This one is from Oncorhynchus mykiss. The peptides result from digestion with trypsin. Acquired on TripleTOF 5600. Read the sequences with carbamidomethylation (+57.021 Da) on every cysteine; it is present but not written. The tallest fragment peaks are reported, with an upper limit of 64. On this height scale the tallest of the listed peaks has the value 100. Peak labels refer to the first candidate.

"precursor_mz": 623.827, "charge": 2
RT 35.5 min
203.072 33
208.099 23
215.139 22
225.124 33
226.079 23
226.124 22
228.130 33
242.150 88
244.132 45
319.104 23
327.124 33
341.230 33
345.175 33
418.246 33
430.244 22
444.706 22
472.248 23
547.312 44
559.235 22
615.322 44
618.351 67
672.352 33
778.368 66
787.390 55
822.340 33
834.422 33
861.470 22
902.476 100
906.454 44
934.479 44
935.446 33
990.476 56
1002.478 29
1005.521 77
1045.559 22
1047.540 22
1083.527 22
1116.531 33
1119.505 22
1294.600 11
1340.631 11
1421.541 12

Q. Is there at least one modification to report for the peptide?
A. No modifications to list.

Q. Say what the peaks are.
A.
547.312  y5
618.351  y6
778.368  y7
906.454  y8
1005.521  y9
242.150  b2
787.390  b7
1116.531  y10-NH3
225.124  b2-NH3
1083.527  b10-NH3
615.322  precursor-NH3++

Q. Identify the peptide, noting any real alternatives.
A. LQVQCASIEAK
Confidence: 99%

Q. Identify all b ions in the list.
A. b2 and b7.